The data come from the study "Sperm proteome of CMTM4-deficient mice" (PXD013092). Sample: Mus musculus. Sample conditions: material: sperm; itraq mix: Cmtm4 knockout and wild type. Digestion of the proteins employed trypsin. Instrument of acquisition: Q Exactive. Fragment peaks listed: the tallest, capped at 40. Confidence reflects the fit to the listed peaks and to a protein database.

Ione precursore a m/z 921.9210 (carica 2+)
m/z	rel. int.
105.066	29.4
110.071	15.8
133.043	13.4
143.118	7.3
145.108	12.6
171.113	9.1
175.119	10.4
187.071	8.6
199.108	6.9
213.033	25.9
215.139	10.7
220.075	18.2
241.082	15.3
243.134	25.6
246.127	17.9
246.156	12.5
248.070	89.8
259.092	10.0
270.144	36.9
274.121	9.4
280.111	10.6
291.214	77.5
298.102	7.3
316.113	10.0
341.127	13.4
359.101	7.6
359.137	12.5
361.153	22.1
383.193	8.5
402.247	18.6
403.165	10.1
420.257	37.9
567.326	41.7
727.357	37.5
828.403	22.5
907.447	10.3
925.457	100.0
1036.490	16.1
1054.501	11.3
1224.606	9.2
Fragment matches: 925.457 (y6); 248.070 (b2); 291.214 (y1); 567.326 (y3); 420.257 (y2); 727.357 (y4); 243.134 (LE internal); 828.403 (y5); 361.153 (b3); 402.247 (y2-H2O); 220.075 (a2); 246.127 (C[Carbamidomethyl]L-CO internal); 1036.490 (y7-H2O); 241.082 (EE-H2O internal); 341.127 (PTC[Carbamidomethyl]-H2O internal); 133.043 (immonium C(cam)); 145.108 (intact tag); 359.137 (PTC[Carbamidomethyl] internal); 1054.501 (y7); 215.139 (LE-CO internal); 907.447 (y6-H2O); 403.165 (C[Carbamidomethyl]LE internal); 316.113 (EEG internal); 259.092 (EE internal); 274.121 (C[Carbamidomethyl]L internal); 1224.606 (y9); 171.113 (GL internal); 187.071 (EG internal); 143.118 (GL-CO internal); 298.102 (EEG-H2O internal); 199.108 (PT internal)
Suggested sequence: SC[Carbamidomethyl]LEEGLEPTC[Carbamidomethyl]FEK[iTRAQ4plex] (prob. 99%)
Modified residues: carbamidomethylation on C2, carbamidomethylation on C11 and an iTRAQ 4-plex tag on K14
Molecular formula: C75[13C]3H123N18[15N]O28S2
Mass error: -1.2 ppm
Share of listed intensity explained: 82%
Cleavages seen: 10 of 13
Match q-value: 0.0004
Protein match: Flavin-containing monooxygenase (Gm4846, B2RWH8)
Location: 21-34
Species: Mus musculus
Observed mass: 1841.827 Da
Order not shown by the fragments: S1-C2, G6-L7